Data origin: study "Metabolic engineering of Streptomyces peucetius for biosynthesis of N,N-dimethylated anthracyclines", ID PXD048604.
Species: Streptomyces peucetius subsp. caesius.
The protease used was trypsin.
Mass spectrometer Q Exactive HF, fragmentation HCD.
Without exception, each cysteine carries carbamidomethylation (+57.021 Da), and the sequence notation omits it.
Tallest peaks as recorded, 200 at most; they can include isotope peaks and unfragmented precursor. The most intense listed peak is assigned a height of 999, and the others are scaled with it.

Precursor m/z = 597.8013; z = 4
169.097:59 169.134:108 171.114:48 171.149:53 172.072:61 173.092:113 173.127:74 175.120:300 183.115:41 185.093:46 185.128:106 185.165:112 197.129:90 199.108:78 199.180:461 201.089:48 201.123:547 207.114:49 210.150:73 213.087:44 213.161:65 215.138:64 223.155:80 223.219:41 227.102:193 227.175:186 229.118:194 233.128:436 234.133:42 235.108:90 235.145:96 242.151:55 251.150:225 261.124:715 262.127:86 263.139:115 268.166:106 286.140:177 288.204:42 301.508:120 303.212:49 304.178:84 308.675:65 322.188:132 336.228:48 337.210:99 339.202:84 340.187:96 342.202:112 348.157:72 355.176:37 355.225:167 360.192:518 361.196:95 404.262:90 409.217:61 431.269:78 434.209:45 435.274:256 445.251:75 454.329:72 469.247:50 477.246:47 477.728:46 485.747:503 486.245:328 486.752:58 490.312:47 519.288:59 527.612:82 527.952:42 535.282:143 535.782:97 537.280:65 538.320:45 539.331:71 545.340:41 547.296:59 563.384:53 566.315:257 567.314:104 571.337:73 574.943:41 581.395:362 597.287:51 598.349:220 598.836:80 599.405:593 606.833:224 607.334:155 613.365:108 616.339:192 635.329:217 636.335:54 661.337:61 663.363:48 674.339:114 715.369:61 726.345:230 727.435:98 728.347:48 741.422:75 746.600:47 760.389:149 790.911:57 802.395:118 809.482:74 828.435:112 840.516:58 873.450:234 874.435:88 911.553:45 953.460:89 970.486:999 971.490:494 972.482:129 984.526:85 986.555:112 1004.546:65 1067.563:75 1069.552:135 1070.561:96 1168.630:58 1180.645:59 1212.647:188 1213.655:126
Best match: HLALMCFSPYVVPAGAHQYAR
Match confidence: 0.99
Elemental formula: C109H162N30O27S2
Theoretical neutral mass: 2387.1667 Da
Precursor mass error: +3.9 ppm
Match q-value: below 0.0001
Measured neutral mass: 2387.176 Da
Order taken from the database: H1-L2, F7-Y10, P13-A14, G15-A16, Y19-A20
Annotation:
* 970.49 = y9
* 360.19 = internal-PYV
* 485.75 = y9++
* 971.49 = y9 iso1
* 486.25 = y9++ iso1
* 175.12 = y1
* 566.32 = b5
* 435.27 = b4
* 726.35 = b6
* 251.15 = b2
* 535.28 = y10++
* 1069.55 = y10
* 322.19 = b3
* 802.40 = y7
* 674.34 = y5
* 268.17 = internal-VPA
* 567.31 = b5 iso1
* 535.78 = y10++ iso1
* 1070.56 = y10 iso1
* 361.20 = internal-PYV iso1
* 953.46 = y9-NH3
* 304.18 = b3-H2O
* 223.16 = a2
* 348.16 = internal-SPY
* 537.28 = y4
* 409.22 = y3
* 1168.63 = y11
* 728.35 = y6-NH3
* 538.32 = a5